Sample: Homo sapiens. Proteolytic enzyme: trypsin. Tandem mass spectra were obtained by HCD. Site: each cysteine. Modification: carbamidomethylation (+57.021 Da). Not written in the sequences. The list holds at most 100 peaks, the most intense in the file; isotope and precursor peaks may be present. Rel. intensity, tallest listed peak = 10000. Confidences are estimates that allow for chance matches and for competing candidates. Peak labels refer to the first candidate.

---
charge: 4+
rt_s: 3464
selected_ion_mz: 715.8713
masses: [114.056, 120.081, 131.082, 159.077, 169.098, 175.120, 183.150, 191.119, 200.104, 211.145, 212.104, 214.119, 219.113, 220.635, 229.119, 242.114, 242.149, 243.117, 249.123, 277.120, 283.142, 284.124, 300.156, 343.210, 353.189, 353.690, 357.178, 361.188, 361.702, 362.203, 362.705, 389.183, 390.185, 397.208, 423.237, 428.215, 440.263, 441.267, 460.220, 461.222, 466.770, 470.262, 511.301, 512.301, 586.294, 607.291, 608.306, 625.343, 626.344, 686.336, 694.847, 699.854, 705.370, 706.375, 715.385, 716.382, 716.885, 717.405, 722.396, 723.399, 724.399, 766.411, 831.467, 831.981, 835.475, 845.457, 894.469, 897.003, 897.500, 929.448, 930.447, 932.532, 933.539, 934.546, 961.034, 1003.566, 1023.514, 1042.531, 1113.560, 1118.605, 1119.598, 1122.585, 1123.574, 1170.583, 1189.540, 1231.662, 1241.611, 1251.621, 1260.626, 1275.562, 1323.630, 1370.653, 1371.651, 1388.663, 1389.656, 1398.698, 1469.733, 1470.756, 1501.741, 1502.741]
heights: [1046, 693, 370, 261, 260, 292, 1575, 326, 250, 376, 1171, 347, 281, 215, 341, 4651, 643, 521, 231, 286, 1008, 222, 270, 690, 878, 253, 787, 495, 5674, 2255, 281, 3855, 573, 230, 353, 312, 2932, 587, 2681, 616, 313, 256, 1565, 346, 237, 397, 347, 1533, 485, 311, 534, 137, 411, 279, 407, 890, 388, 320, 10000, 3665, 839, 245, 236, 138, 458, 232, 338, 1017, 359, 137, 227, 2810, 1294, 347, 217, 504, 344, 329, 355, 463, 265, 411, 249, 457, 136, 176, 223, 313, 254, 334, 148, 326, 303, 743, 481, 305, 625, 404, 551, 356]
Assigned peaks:
175.120	y1 +R
343.210	y3 +PA
440.263	y4 +P
220.635	y4++
511.301	y5 +A
625.343	y6 +N
722.396	y7 +P
361.702	y7++
835.475	y8 +I
932.532	y9 +P
466.770	y9++
1003.566	y10 +A
1118.605	y11 +D
114.056	b1 +[+42.0106]-A
242.114	b2 +Q
389.183	b3 +F
460.220	b4 +A
607.291	b5 +F
1275.562	b11
1388.663	b12 +L
1501.741	b13 +L
929.448	b16++ +QLD
423.237	y4-NH3
705.370	y7-NH3
353.189	y7-NH3++
897.003	y17-NH3++
1370.653	b12-H2O
214.119	a2
361.188	a3
169.098	internal AP
183.150	internal PI-CO
191.119	internal FA-CO
211.145	internal PI
212.104	internal PN
219.113	internal FA
229.119	internal DL
242.149	internal LQ
249.123	internal FE-CO
277.120	internal FE
283.142	internal PNA
284.124	internal DAP
300.156	internal LDA
357.178	internal QLD
397.208	internal LDAP
428.215	internal QLDA
470.262	internal LQLD
120.081	imm. F
243.117	b2 isotope
353.690	y7-NH3++ isotope
362.203	y7++ isotope
362.705	y7++ 2nd isotope
390.185	b3 isotope
441.267	y4 isotope
461.222	b4 isotope
512.301	y5 isotope
626.344	y6 isotope
706.375	y7-NH3 isotope
723.399	y7 isotope
724.399	y7 2nd isotope
897.500	y17-NH3++ isotope
933.539	y9 isotope
934.546	y9 2nd isotope
1119.598	y11 isotope
1371.651	b12-H2O isotope
1389.656	b12 isotope
1502.741	b13 isotope
Best match: [+42.0106]-AQFAFESDLHSLLQLDAPIPNAPPAR, probability 0.99
Calculated monoisotopic mass: 2859.4555 Da | Precursor error: +0.2 ppm | Source protein: Cell division cycle protein 20 homolog (CDC20, Q12834) | Residues: 2-27 | Observed mass: 2859.456 Da